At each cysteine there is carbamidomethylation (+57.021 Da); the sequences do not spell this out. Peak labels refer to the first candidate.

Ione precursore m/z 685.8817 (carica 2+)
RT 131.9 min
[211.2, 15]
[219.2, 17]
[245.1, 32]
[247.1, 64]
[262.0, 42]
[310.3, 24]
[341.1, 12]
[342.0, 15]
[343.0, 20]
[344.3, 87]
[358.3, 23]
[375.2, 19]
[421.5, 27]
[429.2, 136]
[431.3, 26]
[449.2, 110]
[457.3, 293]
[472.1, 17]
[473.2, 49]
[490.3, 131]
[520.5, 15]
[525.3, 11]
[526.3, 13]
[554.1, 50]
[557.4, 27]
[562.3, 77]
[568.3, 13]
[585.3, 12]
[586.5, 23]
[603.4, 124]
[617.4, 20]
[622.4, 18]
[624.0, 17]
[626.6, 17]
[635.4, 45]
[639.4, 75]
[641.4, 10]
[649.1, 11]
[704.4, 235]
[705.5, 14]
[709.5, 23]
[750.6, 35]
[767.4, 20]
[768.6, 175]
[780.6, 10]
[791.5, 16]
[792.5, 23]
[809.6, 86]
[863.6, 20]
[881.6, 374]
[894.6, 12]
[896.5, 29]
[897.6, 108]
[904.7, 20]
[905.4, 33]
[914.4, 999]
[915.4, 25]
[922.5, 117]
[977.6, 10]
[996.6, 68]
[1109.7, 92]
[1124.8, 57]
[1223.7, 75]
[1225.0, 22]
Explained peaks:
y_2-NH3 245.1
b_2 247.1
y_2 262.0
b_3 344.3
y_3-NH3 358.3
y_3 375.2
a_4 429.2
b_4 457.3
y_4-NH3 473.2
y_4 490.3
y_5 603.4
a_6 639.4
y_6 704.4
y_6 13C 705.5
b_7 768.6
b_8-H2O 863.6
b_8 881.6
y_8-H2O 896.5
y_8 914.4
y_8 13C 915.4
b_9 996.6
b_10 1109.7
b_11 1223.7
Rank 1: VFPIPITLDLNE, probability 99%
Chemical formula: C65H103N13O19; Precursor error: -0.3 ppm; Matched intensity: 72%; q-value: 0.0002; From protein: Sulfate adenylyltransferase (sua1, P78937); Location: 74-85; Measured neutral mass: 1369.749 Da; Residues whose order the peaks leave open: V1-F2, P5-I6

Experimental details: The biological material was derived from Schizosaccharomyces pombe OY26. Conditions of this sample: strain: oy26; material: whole cell lysate; extract: in-gel digest with GluC. Proteins were proteolysed with Glu-C. Fragmentation by CID; spectra measured on LTQ Orbitrap Elite. The fragment scans are low resolution (about ±0.5 m/z).